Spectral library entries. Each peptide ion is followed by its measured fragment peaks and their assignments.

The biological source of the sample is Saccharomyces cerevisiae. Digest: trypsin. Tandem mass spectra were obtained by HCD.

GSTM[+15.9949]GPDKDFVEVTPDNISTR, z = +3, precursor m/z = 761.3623
102.055   7 <Imm-E>
120.081   12 <Imm-F>
129.103   5
136.077   4
175.119   6 <y1>
201.124   9 <internal VT>
228.100   4 <b3-18>
229.119   6 <internal VE>
312.159   4
327.130   4 <internal PDN>
363.201   8 <y3>
401.708   24 <y7^2>
432.248   4
452.233   7 <y8^2>
512.726   8
562.261   7
567.251   4 <b11-18^2>
590.328   23 <y5>
626.780   4
640.779   5 <b12^2>
646.342   4
705.357   13 <y6>
742.380   8
759.375   5
785.389   4 <y7-17>
802.408   100 <y7>
846.466   4
859.433   7 <y15-18^2>
888.413   5
903.456   36 <y8>
905.355   6
906.384   3
988.440   4 <b10-64>
1002.526   18 <y9>
1052.440   15 <b10>
1113.568   4 <y10-18>
1131.566   14 <y10>
1151.510   7 <b11>
1153.486   4
1280.555   11 <b12>
Match confidence: high